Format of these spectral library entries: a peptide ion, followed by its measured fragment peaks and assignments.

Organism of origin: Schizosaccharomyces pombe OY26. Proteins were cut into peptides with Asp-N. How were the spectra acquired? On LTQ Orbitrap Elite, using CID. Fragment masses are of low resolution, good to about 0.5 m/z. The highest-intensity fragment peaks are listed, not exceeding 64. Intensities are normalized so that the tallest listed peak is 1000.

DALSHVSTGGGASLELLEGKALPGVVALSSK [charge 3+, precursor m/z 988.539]
mz = 505.44; rel = 49; id = y5
mz = 506.27; rel = 74; id = b5-H2O
mz = 510.32; rel = 32
mz = 524.34; rel = 60; id = b5
mz = 595.54; rel = 56
mz = 604.35; rel = 49; id = y6
mz = 605.42; rel = 32
mz = 623.44; rel = 125; id = b6
mz = 624.43; rel = 47; id = b6 M+1
mz = 674.28; rel = 28
mz = 710.46; rel = 56; id = b7
mz = 793.47; rel = 44; id = b8-H2O
mz = 839.59; rel = 30; id = y9-H2O
mz = 857.55; rel = 357; id = y9
mz = 858.53; rel = 145; id = y9 M+1
mz = 859.43; rel = 31
mz = 860.05; rel = 116; id = y27+++
mz = 868.42; rel = 26; id = b9
mz = 888.88; rel = 29
mz = 889.87; rel = 45
mz = 927.11; rel = 55
mz = 950.81; rel = 96
mz = 954.71; rel = 42
mz = 956.52; rel = 26
mz = 1020.16; rel = 26; id = y21++
mz = 1023.64; rel = 38; id = y11-H2O
mz = 1040.18; rel = 43
mz = 1041.68; rel = 219; id = y11
mz = 1042.75; rel = 116; id = y11 M+1
mz = 1048.64; rel = 39; id = y22++
mz = 1049.59; rel = 40
mz = 1054.03; rel = 98; id = b22++
mz = 1055.05; rel = 123
mz = 1073.55; rel = 34
mz = 1077.60; rel = 222; id = y23++
mz = 1079.37; rel = 47
mz = 1127.75; rel = 61; id = y24++
mz = 1128.51; rel = 88
mz = 1141.85; rel = 34
mz = 1145.65; rel = 27
mz = 1162.47; rel = 54
mz = 1169.68; rel = 42
mz = 1171.74; rel = 1000
mz = 1180.71; rel = 27; id = b25++
mz = 1181.44; rel = 33
mz = 1221.34; rel = 387
mz = 1226.83; rel = 158; id = y13
mz = 1227.81; rel = 79; id = y13 M+1
mz = 1228.72; rel = 30
mz = 1236.72; rel = 37
mz = 1289.68; rel = 73
mz = 1333.49; rel = 46
mz = 1355.84; rel = 83; id = y14
mz = 1356.84; rel = 43
mz = 1382.64; rel = 64; id = b15
mz = 1383.68; rel = 34; id = b15 M+1
mz = 1385.14; rel = 27
mz = 1469.87; rel = 30
mz = 1484.77; rel = 32
mz = 1486.06; rel = 44
mz = 1495.81; rel = 48; id = b16
mz = 1582.00; rel = 35; id = y16
mz = 1737.92; rel = 44; id = b18
mz = 1738.94; rel = 34; id = b18 M+1
P(correct): 99%

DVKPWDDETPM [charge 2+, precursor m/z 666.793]
mz = 247.10; rel = 625; id = y2
mz = 247.99; rel = 65
mz = 343.15; rel = 41; id = b3
mz = 348.17; rel = 47; id = y3
mz = 407.12; rel = 155
mz = 518.72; rel = 50
mz = 520.29; rel = 112
mz = 521.31; rel = 45
mz = 551.01; rel = 30
mz = 559.56; rel = 47
mz = 560.61; rel = 43
mz = 569.68; rel = 52
mz = 578.58; rel = 51
mz = 583.57; rel = 61
mz = 592.30; rel = 32
mz = 600.76; rel = 55
mz = 607.40; rel = 35
mz = 609.16; rel = 57
mz = 612.92; rel = 36
mz = 621.90; rel = 112
mz = 622.78; rel = 36
mz = 626.38; rel = 40; id = b5
mz = 627.40; rel = 35
mz = 638.99; rel = 35
mz = 697.21; rel = 45
mz = 710.43; rel = 29
mz = 715.60; rel = 34
mz = 723.50; rel = 39
mz = 724.62; rel = 43
mz = 740.68; rel = 31
mz = 741.43; rel = 53; id = b6
mz = 742.34; rel = 36
mz = 744.35; rel = 35
mz = 746.44; rel = 33
mz = 749.53; rel = 31
mz = 753.99; rel = 29
mz = 771.25; rel = 33
mz = 772.42; rel = 38
mz = 773.43; rel = 45
mz = 784.78; rel = 32
mz = 791.71; rel = 30
mz = 794.58; rel = 53
mz = 802.80; rel = 30
mz = 808.79; rel = 52
mz = 812.47; rel = 365
mz = 813.46; rel = 153
mz = 814.32; rel = 48
mz = 852.73; rel = 29
mz = 856.06; rel = 69
mz = 872.39; rel = 107
mz = 873.40; rel = 47
mz = 925.60; rel = 51
mz = 972.40; rel = 86; id = y8-H2O
mz = 973.56; rel = 30; id = y8-H2O M+1
mz = 985.51; rel = 97; id = b8
mz = 986.57; rel = 34; id = b8 M+1
mz = 990.40; rel = 299; id = y8
mz = 991.43; rel = 143; id = y8 M+1
mz = 1068.49; rel = 75; id = b9-H2O
mz = 1069.55; rel = 44
mz = 1086.48; rel = 1000; id = b9
mz = 1087.49; rel = 529; id = b9 M+1
mz = 1118.48; rel = 85; id = y9
mz = 1119.68; rel = 35; id = y9 M+1
P(correct): 99%

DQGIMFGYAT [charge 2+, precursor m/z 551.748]
mz = 191.20; rel = 51; id = y2
mz = 226.08; rel = 58; id = b2-H2O
mz = 227.14; rel = 60; id = b2-NH3
mz = 244.12; rel = 315; id = b2
mz = 245.17; rel = 43
mz = 301.17; rel = 193; id = b3
mz = 336.27; rel = 58; id = y3-H2O
mz = 337.33; rel = 70
mz = 351.23; rel = 49
mz = 368.20; rel = 113
mz = 369.24; rel = 77
mz = 386.24; rel = 263; id = a4
mz = 393.21; rel = 317; id = y4-H2O
mz = 397.20; rel = 58; id = b4-NH3
mz = 411.18; rel = 197; id = y4
mz = 413.30; rel = 71
mz = 414.24; rel = 462; id = b4
mz = 439.19; rel = 94
mz = 452.17; rel = 60
mz = 485.45; rel = 58
mz = 492.28; rel = 96
mz = 515.54; rel = 48
mz = 516.32; rel = 59
mz = 517.15; rel = 84
mz = 520.36; rel = 45
mz = 523.25; rel = 72
mz = 524.59; rel = 74
mz = 525.40; rel = 336
mz = 527.25; rel = 103; id = b5-H2O
mz = 558.27; rel = 214; id = y5
mz = 570.31; rel = 53
mz = 574.36; rel = 55
mz = 576.69; rel = 77
mz = 580.75; rel = 44
mz = 583.06; rel = 56
mz = 585.09; rel = 61
mz = 599.58; rel = 96
mz = 601.39; rel = 104
mz = 607.94; rel = 44
mz = 623.20; rel = 51
mz = 631.12; rel = 49
mz = 633.34; rel = 88
mz = 636.53; rel = 77
mz = 653.33; rel = 46
mz = 656.48; rel = 49
mz = 657.29; rel = 46
mz = 661.99; rel = 46
mz = 671.39; rel = 1000
mz = 672.46; rel = 116
mz = 674.52; rel = 72
mz = 675.26; rel = 61; id = b6-NH3
mz = 687.78; rel = 222
mz = 689.36; rel = 440; id = y6
mz = 692.40; rel = 461; id = b6
mz = 701.87; rel = 47
mz = 715.13; rel = 44
mz = 749.59; rel = 65
mz = 752.71; rel = 69
mz = 784.40; rel = 87; id = y7-H2O
mz = 841.44; rel = 756
mz = 842.62; rel = 115
mz = 859.47; rel = 122; id = y8
mz = 912.45; rel = 213; id = b8
mz = 983.46; rel = 294; id = b9
P(correct): 99%

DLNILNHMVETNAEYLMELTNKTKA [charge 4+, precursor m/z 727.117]
mz = 229.08; rel = 24; id = b2
mz = 343.15; rel = 36; id = b3
mz = 456.20; rel = 27; id = b4
mz = 503.65; rel = 21
mz = 511.74; rel = 25
mz = 525.83; rel = 15
mz = 527.01; rel = 18
mz = 575.15; rel = 16
mz = 652.88; rel = 18
mz = 657.02; rel = 36
mz = 662.64; rel = 17
mz = 666.13; rel = 18
mz = 683.53; rel = 17
mz = 692.07; rel = 15
mz = 736.25; rel = 17
mz = 742.41; rel = 36
mz = 757.05; rel = 59
mz = 759.39; rel = 18
mz = 774.39; rel = 41
mz = 775.33; rel = 15
mz = 780.12; rel = 171; id = y20+++
mz = 786.64; rel = 23
mz = 787.79; rel = 48
mz = 789.30; rel = 15
mz = 797.48; rel = 22
mz = 801.31; rel = 81
mz = 806.21; rel = 46
mz = 811.42; rel = 31
mz = 812.10; rel = 135
mz = 813.41; rel = 40; id = y14++
mz = 814.17; rel = 45
mz = 815.32; rel = 19
mz = 817.16; rel = 35
mz = 817.82; rel = 792; id = y21+++
mz = 819.05; rel = 16
mz = 820.00; rel = 31
mz = 821.29; rel = 24
mz = 824.22; rel = 58
mz = 831.48; rel = 40
mz = 846.62; rel = 15
mz = 849.49; rel = 67
mz = 851.90; rel = 46
mz = 854.96; rel = 30
mz = 855.81; rel = 367
mz = 862.94; rel = 16
mz = 864.28; rel = 111; id = y15++
mz = 876.54; rel = 17
mz = 882.09; rel = 53
mz = 887.72; rel = 284
mz = 893.07; rel = 207; id = y23+++
mz = 893.69; rel = 1000
mz = 901.49; rel = 20
mz = 904.00; rel = 17
mz = 919.65; rel = 32
mz = 920.49; rel = 28
mz = 928.91; rel = 323; id = y16++
mz = 930.22; rel = 20
mz = 934.39; rel = 74; id = b8-NH3
mz = 935.32; rel = 88
mz = 951.45; rel = 19
mz = 977.95; rel = 37; id = y17++
mz = 978.64; rel = 75
mz = 983.30; rel = 28
mz = 1044.43; rel = 35
P(correct): 99%